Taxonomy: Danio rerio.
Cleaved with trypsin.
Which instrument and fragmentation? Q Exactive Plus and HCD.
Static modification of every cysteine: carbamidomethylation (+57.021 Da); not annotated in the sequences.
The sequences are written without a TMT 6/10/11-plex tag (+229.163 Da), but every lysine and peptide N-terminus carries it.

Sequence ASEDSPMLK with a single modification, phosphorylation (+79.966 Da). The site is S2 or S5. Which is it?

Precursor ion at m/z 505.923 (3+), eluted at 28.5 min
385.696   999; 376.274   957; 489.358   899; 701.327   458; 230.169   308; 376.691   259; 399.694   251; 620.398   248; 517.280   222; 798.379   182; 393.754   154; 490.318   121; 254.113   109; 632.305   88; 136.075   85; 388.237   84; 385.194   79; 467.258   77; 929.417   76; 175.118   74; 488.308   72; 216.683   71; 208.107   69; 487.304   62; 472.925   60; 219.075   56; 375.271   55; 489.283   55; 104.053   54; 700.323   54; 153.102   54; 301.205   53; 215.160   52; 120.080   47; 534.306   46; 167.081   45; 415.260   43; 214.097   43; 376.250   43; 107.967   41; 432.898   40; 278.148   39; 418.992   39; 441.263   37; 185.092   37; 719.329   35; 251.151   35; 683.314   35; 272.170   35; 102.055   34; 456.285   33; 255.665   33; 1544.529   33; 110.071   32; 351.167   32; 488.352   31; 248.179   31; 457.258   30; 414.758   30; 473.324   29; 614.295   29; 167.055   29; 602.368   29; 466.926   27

A modification at S5 accounts for b2 at 388.237, b3 at 517.280 and b4 at 632.305, whereas one at S2 does not. It sits on S5: ASEDS[Phospho]PMLK.

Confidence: 99%
Peak labels:
  102.055 immonium E
  104.053 immonium M
  230.169 whole tag
  301.205 b1
  376.274 y1
  388.237 b2
  489.283 a3
  489.358 y2
  517.280 b3
  614.295 b4-18
  620.398 y3
  632.305 b4
  701.327 b5-98
  798.379 b6-98
  929.417 b7-98